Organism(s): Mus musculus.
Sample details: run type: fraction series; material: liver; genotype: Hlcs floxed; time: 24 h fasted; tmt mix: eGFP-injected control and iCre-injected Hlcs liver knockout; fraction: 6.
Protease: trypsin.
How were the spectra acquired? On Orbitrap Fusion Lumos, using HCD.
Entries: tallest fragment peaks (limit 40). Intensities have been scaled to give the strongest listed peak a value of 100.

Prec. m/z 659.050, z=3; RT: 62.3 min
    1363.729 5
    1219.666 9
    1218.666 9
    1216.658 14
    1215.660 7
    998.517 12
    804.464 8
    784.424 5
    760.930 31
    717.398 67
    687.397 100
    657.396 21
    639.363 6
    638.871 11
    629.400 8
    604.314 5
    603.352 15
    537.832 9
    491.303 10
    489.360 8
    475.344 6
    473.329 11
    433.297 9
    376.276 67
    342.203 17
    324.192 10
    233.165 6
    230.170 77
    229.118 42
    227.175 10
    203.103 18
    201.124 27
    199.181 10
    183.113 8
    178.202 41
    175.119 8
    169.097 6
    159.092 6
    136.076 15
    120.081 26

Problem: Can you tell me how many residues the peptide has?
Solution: Residues: 13.

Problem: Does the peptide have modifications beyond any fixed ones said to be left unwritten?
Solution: Yes. Mods: a TMT 6/10/11-plex tag on K9 and a TMT 6/10/11-plex tag on K13.

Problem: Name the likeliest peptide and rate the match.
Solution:
1. EVLLFPAMK[TMT6plex]PEDK[TMT6plex] (0.99)

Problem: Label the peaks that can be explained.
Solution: 120.081 immonium F, 169.097 internal-PA, 199.181 internal-LL-CO, 201.124 a2, 227.175 internal-LL, 229.118 b2, 230.170 cleaved tag, 324.192 b3-H2O, 342.203 b3, 376.276 y1, 491.303 y2, 537.832 y5++, 603.352 y6++, 638.871 y7++, 657.396 internal-PAMK[TMT6plex], 687.397 y8++, 717.398 y4, 760.930 y9++

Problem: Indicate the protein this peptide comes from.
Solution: Lysine--tRNA ligase (Kars1, Q99MN1), residues 564 to 576.

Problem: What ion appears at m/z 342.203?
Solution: The peak at m/z 342.203 is b3: the first 3 residues (EVL), charge 1+.

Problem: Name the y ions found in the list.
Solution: y1, y2, y4, y5, y6, y7, y8 and y9.